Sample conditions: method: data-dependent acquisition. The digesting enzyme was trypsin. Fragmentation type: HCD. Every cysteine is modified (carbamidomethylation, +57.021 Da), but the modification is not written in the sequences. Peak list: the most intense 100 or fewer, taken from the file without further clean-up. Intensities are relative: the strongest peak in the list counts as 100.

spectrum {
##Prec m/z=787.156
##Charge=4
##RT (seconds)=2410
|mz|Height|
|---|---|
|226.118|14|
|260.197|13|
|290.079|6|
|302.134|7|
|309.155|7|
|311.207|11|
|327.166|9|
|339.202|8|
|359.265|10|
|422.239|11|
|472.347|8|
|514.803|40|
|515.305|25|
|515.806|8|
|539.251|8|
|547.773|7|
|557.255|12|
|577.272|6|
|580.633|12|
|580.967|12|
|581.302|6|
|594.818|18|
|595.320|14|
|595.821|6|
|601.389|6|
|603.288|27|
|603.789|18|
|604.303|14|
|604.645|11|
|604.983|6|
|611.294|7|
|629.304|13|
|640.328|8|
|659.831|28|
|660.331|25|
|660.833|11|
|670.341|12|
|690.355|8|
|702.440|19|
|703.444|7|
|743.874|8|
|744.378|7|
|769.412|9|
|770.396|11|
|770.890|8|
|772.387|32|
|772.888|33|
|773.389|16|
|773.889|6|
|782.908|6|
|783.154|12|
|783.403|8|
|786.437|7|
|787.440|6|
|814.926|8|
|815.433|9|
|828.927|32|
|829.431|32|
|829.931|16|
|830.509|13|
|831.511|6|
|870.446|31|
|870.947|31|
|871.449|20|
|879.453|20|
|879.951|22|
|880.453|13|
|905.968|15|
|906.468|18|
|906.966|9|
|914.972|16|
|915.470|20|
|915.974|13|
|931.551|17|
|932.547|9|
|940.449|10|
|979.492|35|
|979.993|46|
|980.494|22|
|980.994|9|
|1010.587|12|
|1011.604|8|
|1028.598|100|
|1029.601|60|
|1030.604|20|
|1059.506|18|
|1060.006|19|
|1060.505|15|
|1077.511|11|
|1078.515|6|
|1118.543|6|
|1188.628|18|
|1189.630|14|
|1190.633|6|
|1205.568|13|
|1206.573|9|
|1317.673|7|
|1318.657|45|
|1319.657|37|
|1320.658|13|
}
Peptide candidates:
1) SLGFSHPVDHQLPAGITAECPTQTEIVLK, probability 0.99
Mods: only the fixed ones | Chemical formula: C139H221N37O44S | Theoretical neutral mass: 3144.5914 Da | Explained intensity: 86% | Backbone bonds with an ion: 18 of 28 | Observed mass: 3144.595 Da
Annotated peaks: y2 +LK 260.197, y3 +V 359.265, y4 +I 472.347, y5 +E 601.389, y6 +T 702.440, y8 +TQ 931.551, y9 +P 1028.598, y9++ 514.803, y10 +C 1188.628, y10++ 594.818, y11 +E 1317.673, b6 629.304, b9 +PVD 940.449, b10 +H 1077.511, b11 +Q 1205.568, b11++ 603.288, b12 +L 1318.657, b12++ 659.831, b14++ +PA 743.874, b15++ +G 772.387, b16++ +I 828.927, b17++ +T 879.453, b18++ +A 914.972, b19++ +E 979.492, b20++ +C 1059.506, y9-H2O 1010.587, b6-H2O 611.294, b17-H2O++ 870.446, b18-H2O++ 905.968, int PAG 226.118, int EC 290.079, int TAE 302.134, int PTQ-H2O 309.155, int PTQ 327.166, int QLP 339.202, int PTQTE 557.255, int PVDHQ 577.272, int PTQTEI 670.341, int PVDHQL 690.355, y9++ isotope 515.305, y9++ 2nd isotope 515.806, y10++ isotope 595.320, y10++ 2nd isotope 595.821, b11++ isotope 603.789, b12++ isotope 660.331, b12++ 2nd isotope 660.833, y6 isotope 703.444, b14++ isotope 744.378, b15++ isotope 772.888, b15++ 2nd isotope 773.389, b15++ 3rd isotope 773.889, b16++ isotope 829.431, b16++ 2nd isotope 829.931, b17-H2O++ isotope 870.947, b17-H2O++ 2nd isotope 871.449, b17++ isotope 879.951, b17++ 2nd isotope 880.453, b18-H2O++ isotope 906.468, b18-H2O++ 2nd isotope 906.966, b18++ isotope 915.470, b18++ 2nd isotope 915.974, y8 isotope 932.547, b19++ isotope 979.993, b19++ 2nd isotope 980.494, b19++ 3rd isotope 980.994, y9 isotope 1029.601, y9 2nd isotope 1030.604, b20++ isotope 1060.006, b20++ 2nd isotope 1060.505, b10 isotope 1078.515, y10 isotope 1189.630, y10 2nd isotope 1190.633, b11 isotope 1206.573, b12 isotope 1319.657, b12 2nd isotope 1320.658